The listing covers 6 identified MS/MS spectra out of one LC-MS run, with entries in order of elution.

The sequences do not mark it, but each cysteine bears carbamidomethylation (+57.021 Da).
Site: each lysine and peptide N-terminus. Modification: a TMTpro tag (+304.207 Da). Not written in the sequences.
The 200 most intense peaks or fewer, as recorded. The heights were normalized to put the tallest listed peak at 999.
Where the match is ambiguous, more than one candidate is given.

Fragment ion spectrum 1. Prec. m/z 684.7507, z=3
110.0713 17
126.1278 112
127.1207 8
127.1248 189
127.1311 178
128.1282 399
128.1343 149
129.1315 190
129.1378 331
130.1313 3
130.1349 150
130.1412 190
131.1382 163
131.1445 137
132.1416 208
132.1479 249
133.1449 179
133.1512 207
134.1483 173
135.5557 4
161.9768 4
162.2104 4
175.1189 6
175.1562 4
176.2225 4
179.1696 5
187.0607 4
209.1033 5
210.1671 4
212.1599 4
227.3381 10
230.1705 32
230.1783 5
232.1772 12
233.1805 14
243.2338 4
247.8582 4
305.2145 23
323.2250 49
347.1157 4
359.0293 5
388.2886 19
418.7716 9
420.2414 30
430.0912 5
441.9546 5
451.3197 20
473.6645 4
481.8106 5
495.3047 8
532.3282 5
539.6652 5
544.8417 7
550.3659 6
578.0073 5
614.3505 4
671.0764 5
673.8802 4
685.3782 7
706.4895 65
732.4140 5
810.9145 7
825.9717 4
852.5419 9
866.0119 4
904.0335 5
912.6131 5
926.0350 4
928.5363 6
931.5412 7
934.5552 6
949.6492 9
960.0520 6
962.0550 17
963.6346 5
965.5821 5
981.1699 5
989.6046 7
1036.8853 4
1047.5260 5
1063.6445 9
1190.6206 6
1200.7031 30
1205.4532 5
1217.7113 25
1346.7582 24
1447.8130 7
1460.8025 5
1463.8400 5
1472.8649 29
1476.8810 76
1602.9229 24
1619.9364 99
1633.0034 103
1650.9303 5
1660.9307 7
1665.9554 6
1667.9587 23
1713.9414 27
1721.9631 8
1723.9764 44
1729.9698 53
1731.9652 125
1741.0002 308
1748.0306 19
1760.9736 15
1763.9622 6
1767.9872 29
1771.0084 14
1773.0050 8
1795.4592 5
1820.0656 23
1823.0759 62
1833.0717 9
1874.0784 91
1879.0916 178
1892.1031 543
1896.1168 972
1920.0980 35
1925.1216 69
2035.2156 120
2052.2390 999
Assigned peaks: 110.0713 (imm. H), 126.1278 (reporter ion), 127.1207 (reporter ion), 127.1248 (reporter ion), 127.1311 (reporter ion), 128.1282 (reporter ion), 128.1343 (reporter ion), 129.1315 (reporter ion), 129.1378 (reporter ion), 130.1313 (reporter ion), 130.1349 (reporter ion), 130.1412 (reporter ion), 131.1382 (reporter ion), 131.1445 (reporter ion), 132.1416 (reporter ion), 132.1479 (reporter ion), 133.1449 (reporter ion), 133.1512 (reporter ion), 134.1483 (reporter ion), 305.2145 (tag ion), 420.2414 (b1+), 451.3197 (y1+), 495.3047 (b3++), 532.3282 (y6++), 544.8417 (b4++), 673.8802 (b6++), 706.4895 (y3+), 852.5419 (b2+), 989.6046 (b3+), 1063.6445 (y6+), 1200.7031 (y7+), 1217.7113 (b5+), 1346.7582 (b6+), 1633.0034 (y8+), 2052.2390 (precursor+)
Call: DKHVEEVRK [90%]
Precursor error: -0.3 ppm | Explained intensity: 57% | Bonds covered: 7 of 8 | Observed mass: 2051.230 Da

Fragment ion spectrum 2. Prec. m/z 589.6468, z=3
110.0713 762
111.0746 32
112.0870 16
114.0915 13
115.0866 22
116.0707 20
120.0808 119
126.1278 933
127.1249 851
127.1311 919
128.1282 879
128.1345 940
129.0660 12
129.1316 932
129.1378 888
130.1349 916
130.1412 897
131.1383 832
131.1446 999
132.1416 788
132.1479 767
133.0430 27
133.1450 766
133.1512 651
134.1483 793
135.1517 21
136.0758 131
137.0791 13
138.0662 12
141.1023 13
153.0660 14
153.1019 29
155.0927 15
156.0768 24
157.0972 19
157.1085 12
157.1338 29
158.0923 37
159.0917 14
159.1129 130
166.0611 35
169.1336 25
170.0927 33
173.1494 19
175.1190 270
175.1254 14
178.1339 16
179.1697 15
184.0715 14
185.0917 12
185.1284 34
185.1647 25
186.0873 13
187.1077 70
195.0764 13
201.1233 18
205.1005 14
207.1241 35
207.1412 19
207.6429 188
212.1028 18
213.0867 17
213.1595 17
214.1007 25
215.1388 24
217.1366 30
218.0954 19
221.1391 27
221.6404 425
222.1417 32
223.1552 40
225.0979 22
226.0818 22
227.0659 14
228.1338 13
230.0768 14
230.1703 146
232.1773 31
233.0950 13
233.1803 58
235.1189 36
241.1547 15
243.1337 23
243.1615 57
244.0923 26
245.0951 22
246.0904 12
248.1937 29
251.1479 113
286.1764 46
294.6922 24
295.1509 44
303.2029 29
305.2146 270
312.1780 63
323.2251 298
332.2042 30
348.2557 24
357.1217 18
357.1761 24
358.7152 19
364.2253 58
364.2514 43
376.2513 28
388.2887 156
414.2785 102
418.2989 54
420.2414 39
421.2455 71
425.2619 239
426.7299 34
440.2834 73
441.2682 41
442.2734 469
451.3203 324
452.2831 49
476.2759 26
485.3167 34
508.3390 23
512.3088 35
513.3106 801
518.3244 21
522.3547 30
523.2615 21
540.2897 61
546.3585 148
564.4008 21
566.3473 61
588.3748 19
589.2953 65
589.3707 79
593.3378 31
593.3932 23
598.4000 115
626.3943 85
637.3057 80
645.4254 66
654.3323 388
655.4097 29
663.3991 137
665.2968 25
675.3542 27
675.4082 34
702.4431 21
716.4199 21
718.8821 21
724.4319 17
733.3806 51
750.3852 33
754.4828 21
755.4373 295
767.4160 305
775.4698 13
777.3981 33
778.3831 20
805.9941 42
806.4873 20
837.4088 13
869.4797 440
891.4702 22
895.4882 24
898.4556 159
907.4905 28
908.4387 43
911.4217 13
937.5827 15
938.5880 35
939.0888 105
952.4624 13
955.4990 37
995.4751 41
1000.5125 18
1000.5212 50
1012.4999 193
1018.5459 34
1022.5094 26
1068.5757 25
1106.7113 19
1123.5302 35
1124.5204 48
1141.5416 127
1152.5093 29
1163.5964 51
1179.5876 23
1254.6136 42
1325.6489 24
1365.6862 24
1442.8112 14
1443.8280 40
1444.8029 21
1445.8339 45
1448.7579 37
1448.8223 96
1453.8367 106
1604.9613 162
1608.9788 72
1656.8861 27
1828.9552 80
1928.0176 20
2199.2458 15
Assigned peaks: 110.0713 (imm. H), 111.0746 (imm. H isotope), 112.0870 (imm. R-NH3), 126.1278 (reporter ion), 127.1249 (reporter ion), 127.1311 (reporter ion), 128.1282 (reporter ion), 128.1345 (reporter ion), 129.1316 (reporter ion), 129.1378 (reporter ion), 130.1349 (reporter ion), 130.1412 (reporter ion), 131.1383 (reporter ion), 131.1446 (reporter ion), 132.1416 (reporter ion), 132.1479 (reporter ion), 133.1450 (reporter ion), 133.1512 (reporter ion), 134.1483 (reporter ion), 135.1517 (reporter ion), 157.1085 (y1-H2O+), 157.1338 (int AL-CO), 158.0923 (y1-NH3+), 175.1190 (y1+), 185.1284 (int AL), 215.1388 (int LE-CO), 218.0954 (int NM-CO), 221.6404 (b1++), 222.1417 (b1++ isotope), 223.1552 (int LH-CO), 226.0818 (int EN-H2O), 228.1338 (int IN), 230.0768 (int ND), 243.1337 (int LE), 244.0923 (int EN), 246.0904 (int NM), 251.1479 (int LH), 295.1509 (y2-NH3+), 305.2146 (tag ion), 312.1780 (y2+), 357.1761 (int LEN), 414.2785 (a1+), 425.2619 (y3+), 426.7299 (b5-NH3++), 442.2734 (b1+), 485.3167 (a2+), 513.3106 (b2+), 523.2615 (y4-NH3+), 540.2897 (y4+), 598.4000 (a3+), 626.3943 (b3+), 637.3057 (y5-NH3+), 654.3323 (y5+), 750.3852 (y6-NH3+), 755.4373 (b4+), 767.4160 (y6+), 869.4797 (b5+), 898.4556 (y7+), 995.4751 (y8-NH3+), 1000.5212 (b6+), 1012.4999 (y8+), 1123.5302 (y9-H2O+), 1124.5204 (y9-NH3+), 1141.5416 (y9+)
Call: HALENMINDLHR [99%]
Precursor error: -1.8 ppm | Explained intensity: 78% | Bonds covered: 11 of 11 | Protein's organism: Rattus norvegicus | Observed mass: 1765.919 Da

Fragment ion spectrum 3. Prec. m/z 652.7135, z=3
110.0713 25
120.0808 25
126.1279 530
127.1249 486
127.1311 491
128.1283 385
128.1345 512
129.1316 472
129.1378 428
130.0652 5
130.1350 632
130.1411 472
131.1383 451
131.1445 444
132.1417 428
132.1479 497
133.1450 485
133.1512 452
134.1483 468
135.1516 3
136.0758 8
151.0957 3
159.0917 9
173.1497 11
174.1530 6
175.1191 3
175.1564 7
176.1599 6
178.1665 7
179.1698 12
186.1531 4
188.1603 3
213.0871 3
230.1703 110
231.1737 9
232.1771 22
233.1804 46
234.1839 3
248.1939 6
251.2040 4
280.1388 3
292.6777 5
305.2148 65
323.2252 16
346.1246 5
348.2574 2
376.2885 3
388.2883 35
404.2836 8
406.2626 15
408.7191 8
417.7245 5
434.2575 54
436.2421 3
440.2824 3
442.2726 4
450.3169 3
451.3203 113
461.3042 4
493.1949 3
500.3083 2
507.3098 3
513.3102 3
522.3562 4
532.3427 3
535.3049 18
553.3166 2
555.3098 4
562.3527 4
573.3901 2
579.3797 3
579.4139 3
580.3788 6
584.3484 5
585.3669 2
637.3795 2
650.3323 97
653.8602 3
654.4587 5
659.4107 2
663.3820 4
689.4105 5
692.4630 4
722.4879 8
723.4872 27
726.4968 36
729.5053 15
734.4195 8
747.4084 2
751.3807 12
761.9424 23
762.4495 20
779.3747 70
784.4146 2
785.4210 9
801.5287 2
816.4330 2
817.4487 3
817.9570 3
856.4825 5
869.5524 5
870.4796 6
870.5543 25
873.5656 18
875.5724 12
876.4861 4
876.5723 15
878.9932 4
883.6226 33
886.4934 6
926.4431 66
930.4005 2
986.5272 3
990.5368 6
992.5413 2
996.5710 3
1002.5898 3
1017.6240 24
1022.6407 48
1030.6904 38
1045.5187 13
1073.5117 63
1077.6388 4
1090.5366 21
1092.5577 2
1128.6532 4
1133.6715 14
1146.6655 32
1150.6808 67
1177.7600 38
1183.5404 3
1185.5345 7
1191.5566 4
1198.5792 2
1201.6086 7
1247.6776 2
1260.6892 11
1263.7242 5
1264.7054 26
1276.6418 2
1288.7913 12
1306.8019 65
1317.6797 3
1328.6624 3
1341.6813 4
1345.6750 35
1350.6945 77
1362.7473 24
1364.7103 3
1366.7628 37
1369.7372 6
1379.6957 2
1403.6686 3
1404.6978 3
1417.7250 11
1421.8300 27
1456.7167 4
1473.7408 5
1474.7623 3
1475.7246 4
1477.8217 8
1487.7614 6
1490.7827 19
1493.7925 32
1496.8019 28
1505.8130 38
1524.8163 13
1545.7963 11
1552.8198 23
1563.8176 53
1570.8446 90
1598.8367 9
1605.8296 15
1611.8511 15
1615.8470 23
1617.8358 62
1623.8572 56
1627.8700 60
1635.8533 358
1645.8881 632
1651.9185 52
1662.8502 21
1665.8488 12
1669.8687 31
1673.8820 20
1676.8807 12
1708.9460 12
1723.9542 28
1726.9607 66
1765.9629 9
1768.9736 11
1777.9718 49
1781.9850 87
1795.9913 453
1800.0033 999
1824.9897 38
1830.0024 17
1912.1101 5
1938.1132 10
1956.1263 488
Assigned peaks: 120.0808 (imm. F), 126.1279 (reporter ion), 127.1249 (reporter ion), 127.1311 (reporter ion), 128.1283 (reporter ion), 128.1345 (reporter ion), 129.1316 (reporter ion), 129.1378 (reporter ion), 130.1350 (reporter ion), 130.1411 (reporter ion), 131.1383 (reporter ion), 131.1445 (reporter ion), 132.1417 (reporter ion), 132.1479 (reporter ion), 133.1450 (reporter ion), 133.1512 (reporter ion), 134.1483 (reporter ion), 135.1516 (reporter ion), 305.2148 (tag ion), 406.2626 (a1+), 434.2575 (b1+), 451.3203 (y1+), 507.3098 (a2+), 535.3049 (b2+), 650.3323 (b3+), 751.3807 (a4+), 761.9424 (y7++), 762.4495 (y7++ isotope), 779.3747 (b4+), 883.6226 (y2+), 926.4431 (b5+), 1030.6904 (y3+), 1045.5187 (a6+), 1073.5117 (b6+), 1177.7600 (y4+), 1288.7913 (y5-H2O+), 1306.8019 (y5+), 1421.8300 (y6+), 1477.8217 (a7+), 1505.8130 (b7+), 1956.1263 (precursor+)
Call: ETDEFFKK [90%]
Precursor error: +0.1 ppm | Explained intensity: 66% | Bonds covered: 7 of 7 | Protein's organism: Rattus norvegicus | Observed mass: 1955.119 Da

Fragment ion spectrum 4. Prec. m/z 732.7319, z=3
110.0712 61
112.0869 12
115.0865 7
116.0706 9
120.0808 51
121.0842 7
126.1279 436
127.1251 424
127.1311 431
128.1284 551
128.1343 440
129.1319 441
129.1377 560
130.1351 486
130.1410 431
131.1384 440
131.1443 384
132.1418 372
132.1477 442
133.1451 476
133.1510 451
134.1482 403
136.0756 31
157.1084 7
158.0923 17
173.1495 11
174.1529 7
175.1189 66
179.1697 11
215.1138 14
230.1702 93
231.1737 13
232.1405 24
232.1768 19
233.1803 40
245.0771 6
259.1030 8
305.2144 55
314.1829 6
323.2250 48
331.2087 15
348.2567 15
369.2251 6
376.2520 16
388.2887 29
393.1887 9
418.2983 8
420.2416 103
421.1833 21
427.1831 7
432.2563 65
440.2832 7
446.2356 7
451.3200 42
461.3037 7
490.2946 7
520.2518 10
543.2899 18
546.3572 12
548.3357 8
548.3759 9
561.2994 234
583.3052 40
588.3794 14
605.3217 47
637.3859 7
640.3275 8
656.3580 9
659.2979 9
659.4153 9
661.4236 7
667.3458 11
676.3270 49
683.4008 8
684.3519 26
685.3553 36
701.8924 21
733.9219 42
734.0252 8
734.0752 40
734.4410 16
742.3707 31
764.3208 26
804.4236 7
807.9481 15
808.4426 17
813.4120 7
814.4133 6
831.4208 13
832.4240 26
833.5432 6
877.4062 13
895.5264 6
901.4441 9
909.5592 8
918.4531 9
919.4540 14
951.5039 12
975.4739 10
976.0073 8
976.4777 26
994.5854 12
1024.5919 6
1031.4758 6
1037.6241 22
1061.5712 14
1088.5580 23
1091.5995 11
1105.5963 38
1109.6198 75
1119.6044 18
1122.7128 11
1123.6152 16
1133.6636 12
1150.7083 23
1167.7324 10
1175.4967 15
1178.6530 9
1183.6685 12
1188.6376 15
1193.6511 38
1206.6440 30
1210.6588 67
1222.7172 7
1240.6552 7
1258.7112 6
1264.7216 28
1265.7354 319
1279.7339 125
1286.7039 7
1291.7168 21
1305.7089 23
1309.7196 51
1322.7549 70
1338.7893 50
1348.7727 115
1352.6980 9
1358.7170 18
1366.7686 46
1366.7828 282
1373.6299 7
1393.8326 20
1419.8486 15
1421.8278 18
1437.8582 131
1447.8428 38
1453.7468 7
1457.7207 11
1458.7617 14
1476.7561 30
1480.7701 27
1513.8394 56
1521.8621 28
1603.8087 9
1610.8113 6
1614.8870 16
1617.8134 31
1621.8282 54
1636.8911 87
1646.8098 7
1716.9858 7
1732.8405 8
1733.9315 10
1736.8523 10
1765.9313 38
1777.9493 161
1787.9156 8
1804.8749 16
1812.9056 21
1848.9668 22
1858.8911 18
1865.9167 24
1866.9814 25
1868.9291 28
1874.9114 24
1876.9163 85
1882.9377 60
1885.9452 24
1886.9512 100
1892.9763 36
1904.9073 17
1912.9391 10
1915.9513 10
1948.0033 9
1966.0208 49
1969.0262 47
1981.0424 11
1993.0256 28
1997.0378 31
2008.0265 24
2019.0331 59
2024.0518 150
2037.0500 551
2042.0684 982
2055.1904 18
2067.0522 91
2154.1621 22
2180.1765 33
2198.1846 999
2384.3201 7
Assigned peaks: 112.0869 (imm. R-NH3), 120.0808 (imm. F), 121.0842 (imm. F isotope), 126.1279 (reporter ion), 127.1251 (reporter ion), 127.1311 (reporter ion), 128.1284 (reporter ion), 128.1343 (reporter ion), 129.1319 (reporter ion), 129.1377 (reporter ion), 130.1351 (reporter ion), 130.1410 (reporter ion), 131.1384 (reporter ion), 131.1443 (reporter ion), 132.1418 (reporter ion), 132.1477 (reporter ion), 133.1451 (reporter ion), 133.1510 (reporter ion), 134.1482 (reporter ion), 136.0756 (imm. Y), 157.1084 (y1-H2O+), 158.0923 (y1-NH3+), 175.1189 (y1+), 215.1138 (y2-NH3+), 232.1405 (y2+), 305.2144 (tag ion), 314.1829 (y3-NH3+), 331.2087 (y3+), 420.2416 (b1+), 432.2563 (y4+), 543.2899 (y5-H2O+), 561.2994 (y5+), 583.3052 (b2+), 656.3580 (a3+), 659.2979 (y6-NH3+), 676.3270 (y6+), 684.3519 (b3+), 813.4120 (b4-H2O+), 814.4133 (b4-H2O+ isotope), 831.4208 (b4+), 918.4531 (b5+), 975.4739 (b6+), 1088.5580 (b7+), 1091.5995 (y7-NH3+), 1848.9668 (b11-NH3+), 1948.0033 (b12-NH3+)
Call: DYTFSGLKDETVGR [90%]
Precursor error: +0.9 ppm | Explained intensity: 53% | Bonds covered: 13 of 13 | Observed mass: 2195.174 Da

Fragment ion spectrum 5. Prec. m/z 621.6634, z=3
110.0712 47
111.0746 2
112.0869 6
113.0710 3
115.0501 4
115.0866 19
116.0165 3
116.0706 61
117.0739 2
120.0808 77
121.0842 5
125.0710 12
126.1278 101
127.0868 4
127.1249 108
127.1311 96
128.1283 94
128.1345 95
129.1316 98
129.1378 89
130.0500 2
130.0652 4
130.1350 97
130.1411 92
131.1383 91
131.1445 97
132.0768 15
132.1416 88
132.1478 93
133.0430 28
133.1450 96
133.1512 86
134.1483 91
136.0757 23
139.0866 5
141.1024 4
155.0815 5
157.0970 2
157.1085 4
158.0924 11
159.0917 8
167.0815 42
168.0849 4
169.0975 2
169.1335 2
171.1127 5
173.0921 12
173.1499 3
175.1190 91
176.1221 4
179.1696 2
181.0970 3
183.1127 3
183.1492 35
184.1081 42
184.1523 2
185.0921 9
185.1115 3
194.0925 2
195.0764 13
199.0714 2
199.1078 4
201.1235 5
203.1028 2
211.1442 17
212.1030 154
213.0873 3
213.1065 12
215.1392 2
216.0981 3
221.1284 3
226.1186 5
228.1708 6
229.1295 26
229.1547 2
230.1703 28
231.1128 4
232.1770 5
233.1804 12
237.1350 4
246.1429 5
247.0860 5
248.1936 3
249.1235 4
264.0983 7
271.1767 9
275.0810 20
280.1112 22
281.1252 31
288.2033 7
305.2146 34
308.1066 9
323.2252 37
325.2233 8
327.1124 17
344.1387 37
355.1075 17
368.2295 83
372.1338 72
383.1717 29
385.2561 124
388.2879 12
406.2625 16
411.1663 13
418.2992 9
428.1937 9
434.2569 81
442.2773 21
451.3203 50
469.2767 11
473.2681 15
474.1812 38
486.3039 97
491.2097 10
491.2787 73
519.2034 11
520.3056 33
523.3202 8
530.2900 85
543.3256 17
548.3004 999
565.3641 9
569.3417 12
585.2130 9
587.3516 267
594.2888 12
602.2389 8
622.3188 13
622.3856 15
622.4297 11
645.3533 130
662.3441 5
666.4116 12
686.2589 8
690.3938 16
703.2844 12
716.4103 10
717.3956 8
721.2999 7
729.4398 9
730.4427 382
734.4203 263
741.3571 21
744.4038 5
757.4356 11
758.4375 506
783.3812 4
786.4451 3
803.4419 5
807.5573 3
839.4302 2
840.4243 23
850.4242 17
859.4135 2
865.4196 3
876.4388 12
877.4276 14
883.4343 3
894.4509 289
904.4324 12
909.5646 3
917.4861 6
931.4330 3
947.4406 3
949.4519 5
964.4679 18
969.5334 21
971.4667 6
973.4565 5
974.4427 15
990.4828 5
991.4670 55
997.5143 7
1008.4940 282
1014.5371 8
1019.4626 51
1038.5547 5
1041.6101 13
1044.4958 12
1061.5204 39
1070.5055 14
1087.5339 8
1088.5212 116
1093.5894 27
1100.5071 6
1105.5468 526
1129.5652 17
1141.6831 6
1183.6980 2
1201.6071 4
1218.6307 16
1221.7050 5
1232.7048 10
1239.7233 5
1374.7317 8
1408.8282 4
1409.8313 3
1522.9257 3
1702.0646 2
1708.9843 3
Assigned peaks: 112.0869 (imm. R-NH3), 115.0501 (int GG), 120.0808 (imm. F), 121.0842 (imm. F isotope), 126.1278 (reporter ion), 127.0868 (int GP-CO), 127.1249 (reporter ion), 127.1311 (reporter ion), 128.1283 (reporter ion), 128.1345 (reporter ion), 129.1316 (reporter ion), 129.1378 (reporter ion), 130.1350 (reporter ion), 130.1411 (reporter ion), 131.1383 (reporter ion), 131.1445 (reporter ion), 132.1416 (reporter ion), 132.1478 (reporter ion), 133.0430 (imm. C(cam)), 133.1450 (reporter ion), 133.1512 (reporter ion), 134.1483 (reporter ion), 155.0815 (int GP), 157.1085 (y1-H2O+), 158.0924 (y1-NH3+), 171.1127 (int TP-CO), 175.1190 (y1+), 176.1221 (y1+ isotope), 181.0970 (int TP-H2O), 183.1492 (int PL-CO), 184.1081 (int PN-CO), 184.1523 (int PL-CO isotope), 185.0921 (int TT-H2O), 185.1115 (int PN-CO isotope), 199.1078 (int TP), 203.1028 (int TT), 211.1442 (int PL), 212.1030 (int PN), 213.1065 (int PN isotope), 221.1284 (int FT-CO), 231.1128 (int FT-H2O), 247.0860 (int NC-CO), 249.1235 (int FT), 271.1767 (y2-NH3+), 275.0810 (int NC), 280.1112 (int CF-CO), 288.2033 (y2+), 305.2146 (tag ion), 308.1066 (int CF), 368.2295 (y3-NH3+), 372.1338 (int PNC), 385.2561 (y3+), 406.2625 (a1+), 434.2569 (b1+), 469.2767 (y4-NH3+), 473.2681 (b2-H2O+), 486.3039 (y4+), 491.2787 (b2+), 519.2034 (int PNCF), 520.3056 (a3+), 530.2900 (b3-H2O+), 548.3004 (b3+), 569.3417 (y5-H2O+), 587.3516 (y5+), 645.3533 (b4+), 716.4103 (y6-H2O+), 717.3956 (y6-NH3+), 721.2999 (int PNCFTT), 730.4427 (a5+), 734.4203 (y6+), 758.4375 (b5+), 876.4388 (y7-H2O+), 877.4276 (y7-NH3+), 894.4509 (y7+), 969.5334 (b7+), 990.4828 (y8-H2O+), 991.4670 (y8-NH3+), 1008.4940 (y8+), 1087.5339 (y9-H2O+), 1088.5212 (y9-NH3+), 1105.5468 (y9+), 1129.5652 (b8+), 1201.6071 (y10-NH3+), 1218.6307 (y10+)
Call: EGGPLPNCFTTPLR [99%]
Precursor error: +0.1 ppm | Explained intensity: 84% | Bonds covered: 13 of 13 | Observed mass: 1861.968 Da

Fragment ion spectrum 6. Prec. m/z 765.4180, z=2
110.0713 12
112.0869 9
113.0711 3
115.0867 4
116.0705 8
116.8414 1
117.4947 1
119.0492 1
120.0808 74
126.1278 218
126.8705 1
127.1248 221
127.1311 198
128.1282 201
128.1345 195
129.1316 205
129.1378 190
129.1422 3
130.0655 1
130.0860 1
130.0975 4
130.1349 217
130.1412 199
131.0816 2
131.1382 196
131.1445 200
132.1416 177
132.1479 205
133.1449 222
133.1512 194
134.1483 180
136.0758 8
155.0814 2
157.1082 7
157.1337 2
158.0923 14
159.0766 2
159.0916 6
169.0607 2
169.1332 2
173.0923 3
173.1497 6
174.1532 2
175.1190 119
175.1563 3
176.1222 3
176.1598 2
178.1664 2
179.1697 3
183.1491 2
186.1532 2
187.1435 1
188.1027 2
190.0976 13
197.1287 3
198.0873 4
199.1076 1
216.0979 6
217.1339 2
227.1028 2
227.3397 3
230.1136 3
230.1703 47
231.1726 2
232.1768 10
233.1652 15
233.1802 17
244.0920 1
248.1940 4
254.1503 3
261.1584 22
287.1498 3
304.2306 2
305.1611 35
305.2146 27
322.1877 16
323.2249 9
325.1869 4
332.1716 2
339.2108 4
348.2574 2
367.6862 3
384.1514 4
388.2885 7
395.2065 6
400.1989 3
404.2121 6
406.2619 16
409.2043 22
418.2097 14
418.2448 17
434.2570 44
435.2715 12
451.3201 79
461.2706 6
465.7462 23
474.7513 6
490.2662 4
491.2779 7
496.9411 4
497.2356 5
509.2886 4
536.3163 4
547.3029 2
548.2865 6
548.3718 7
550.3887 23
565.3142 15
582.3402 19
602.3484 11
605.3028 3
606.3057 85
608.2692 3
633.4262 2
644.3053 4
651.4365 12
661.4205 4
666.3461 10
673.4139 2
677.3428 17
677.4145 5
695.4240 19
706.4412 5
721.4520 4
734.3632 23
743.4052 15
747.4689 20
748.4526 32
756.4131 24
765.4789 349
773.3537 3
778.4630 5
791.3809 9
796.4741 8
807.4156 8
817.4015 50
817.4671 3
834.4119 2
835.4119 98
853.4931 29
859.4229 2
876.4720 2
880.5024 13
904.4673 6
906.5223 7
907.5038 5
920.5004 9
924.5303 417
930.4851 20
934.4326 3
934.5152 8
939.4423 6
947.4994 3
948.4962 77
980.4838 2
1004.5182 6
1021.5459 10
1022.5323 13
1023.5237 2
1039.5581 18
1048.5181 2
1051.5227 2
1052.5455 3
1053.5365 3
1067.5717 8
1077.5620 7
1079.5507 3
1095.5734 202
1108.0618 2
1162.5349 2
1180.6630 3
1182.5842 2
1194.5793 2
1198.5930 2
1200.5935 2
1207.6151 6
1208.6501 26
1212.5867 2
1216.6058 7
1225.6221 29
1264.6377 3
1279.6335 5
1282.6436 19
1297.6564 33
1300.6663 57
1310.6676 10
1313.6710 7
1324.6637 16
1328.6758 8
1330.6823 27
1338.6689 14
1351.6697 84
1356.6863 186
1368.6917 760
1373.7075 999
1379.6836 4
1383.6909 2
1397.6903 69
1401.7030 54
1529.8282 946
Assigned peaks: 112.0869 (imm. R-NH3), 120.0808 (imm. F), 126.1278 (reporter ion), 127.1248 (reporter ion), 127.1311 (reporter ion), 128.1282 (reporter ion), 128.1345 (reporter ion), 129.1316 (reporter ion), 129.1378 (reporter ion), 129.1422 (reporter ion), 130.1349 (reporter ion), 130.1412 (reporter ion), 131.1382 (reporter ion), 131.1445 (reporter ion), 132.1416 (reporter ion), 132.1479 (reporter ion), 133.1449 (reporter ion), 133.1512 (reporter ion), 134.1483 (reporter ion), 157.1082 (y1-H2O+), 158.0923 (y1-NH3+), 175.1190 (y1+), 176.1222 (y1+ isotope), 230.1136 (int AGT), 244.0920 (int GDA), 305.1611 (y2-NH3+), 305.2146 (tag ion), 322.1877 (y2+), 406.2619 (a1+), 418.2448 (y3-NH3+), 434.2570 (b1+), 435.2715 (y3+), 491.2779 (b2+), 565.3142 (y4-NH3+), 582.3402 (y4+), 606.3057 (b3+), 677.3428 (b4+), 695.4240 (y5+), 734.3632 (b5+), 756.4131 (precursor-H2O++), 778.4630 (y6-H2O+), 796.4741 (y6+), 807.4156 (a6+), 817.4015 (b6-H2O+), 835.4119 (b6+), 853.4931 (y7+), 906.5223 (y8-H2O+), 907.5038 (y8-NH3+), 920.5004 (a7+), 924.5303 (y8+), 930.4851 (b7-H2O+), 948.4962 (b7+), 1021.5459 (y9-H2O+), 1022.5323 (y9-NH3+), 1039.5581 (y9+), 1067.5717 (a8+), 1077.5620 (b8-H2O+), 1079.5507 (y10-NH3+), 1095.5734 (b8+), 1208.6501 (b9+), 1529.8282 (precursor+)
Call: EGDAGTIFLFR [99%]
Precursor error: +0.3 ppm | Explained intensity: 62% | Bonds covered: 10 of 10 | Protein's organism: Rattus norvegicus | Observed mass: 1528.821 Da

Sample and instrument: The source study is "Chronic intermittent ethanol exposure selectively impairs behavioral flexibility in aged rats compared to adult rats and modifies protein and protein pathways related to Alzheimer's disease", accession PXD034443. The sample analysed here came from Rattus norvegicus. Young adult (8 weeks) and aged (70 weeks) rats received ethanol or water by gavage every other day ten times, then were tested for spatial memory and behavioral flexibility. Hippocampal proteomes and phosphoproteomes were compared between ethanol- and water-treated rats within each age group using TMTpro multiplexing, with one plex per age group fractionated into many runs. Sample details: material: hippocampus; time: young adult (8 weeks old at start); tmt mix: ethanol gavage and water gavage rats; fraction: 3. The protein sample was treated with trypsin for digestion. Recorded on Q Exactive HF.